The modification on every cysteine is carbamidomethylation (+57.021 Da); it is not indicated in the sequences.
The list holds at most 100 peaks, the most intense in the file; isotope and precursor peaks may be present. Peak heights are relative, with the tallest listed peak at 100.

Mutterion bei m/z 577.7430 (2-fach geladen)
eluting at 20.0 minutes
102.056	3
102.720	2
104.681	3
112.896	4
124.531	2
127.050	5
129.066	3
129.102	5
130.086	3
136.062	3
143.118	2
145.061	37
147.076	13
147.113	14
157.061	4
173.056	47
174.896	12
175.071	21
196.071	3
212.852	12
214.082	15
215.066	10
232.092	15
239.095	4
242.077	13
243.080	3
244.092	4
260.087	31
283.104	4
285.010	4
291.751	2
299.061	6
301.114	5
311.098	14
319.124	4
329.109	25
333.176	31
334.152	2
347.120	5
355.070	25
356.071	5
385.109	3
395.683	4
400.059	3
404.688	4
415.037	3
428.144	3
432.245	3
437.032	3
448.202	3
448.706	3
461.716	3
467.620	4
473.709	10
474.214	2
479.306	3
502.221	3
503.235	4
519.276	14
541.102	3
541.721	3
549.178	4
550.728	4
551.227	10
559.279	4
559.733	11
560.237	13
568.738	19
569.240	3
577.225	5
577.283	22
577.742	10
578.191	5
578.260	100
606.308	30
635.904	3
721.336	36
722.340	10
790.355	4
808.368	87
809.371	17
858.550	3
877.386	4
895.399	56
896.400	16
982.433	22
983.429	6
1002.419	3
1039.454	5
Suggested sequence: N[Deamidated]GSSSDSSVGEK
ID confidence: almost certain
Modifications: deamidation on N1
Chemical formula: C43H71N13O24
Calculated monoisotopic mass: 1153.4735 Da
Intensity explained: 62%
Cleavages seen: 10 of 11
Source protein: Serine/threonine-protein kinase WNK1 (WNK1, Q9H4A3)
Fragment assignments: 147.113 = y1 +K, 333.176 = y3 +GE, 432.245 = y4 +V, 519.276 = y5 +S, 606.308 = y6 +S, 721.336 = y7 +D, 808.368 = y8 +S, 404.688 = y8^2+, 895.399 = y9 +S, 448.202 = y9^2+, 982.433 = y10 +S, 1039.454 = y11 +G, 173.056 = b2 +N[Deamidated]G, 260.087 = b3 +S, 347.120 = b4 +S, 549.178 = b6 +SD, 129.102 = y1-H2O, 130.086 = y1-NH3, 790.355 = y8-H2O, 395.683 = y8-H2O^2+, 877.386 = y9-H2O, 242.077 = b3-H2O, 329.109 = b4-H2O, 145.061 = a2, 232.092 = a3, 319.124 = a4, 568.738 = precursor-H2O^2+, 577.742 = precursor^2+, 147.076 = SS-CO internal, 157.061 = SS-H2O internal, 175.071 = SS internal, 102.056 = imm E, 243.080 = b3-H2O M+1, 448.706 = y9^2+ M+1, 569.240 = precursor-H2O^2+ M+1, 722.340 = y7 M+1, 809.371 = y8 M+1, 896.400 = y9 M+1, 983.429 = y10 M+1

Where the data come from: Sample origin: Homo sapiens. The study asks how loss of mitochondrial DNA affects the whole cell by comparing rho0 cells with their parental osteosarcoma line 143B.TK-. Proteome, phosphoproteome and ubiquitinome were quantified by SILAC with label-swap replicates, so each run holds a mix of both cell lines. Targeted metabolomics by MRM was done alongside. Sample details: material: cells; strain: 143B.TK- and its rho0 derivative (mixed); method: SILAC labelling, Q Exactive; silac mix: rho0 cells versus parental 143B.TK- cells. For digestion, trypsin was used. Fragmentation mode: HCD.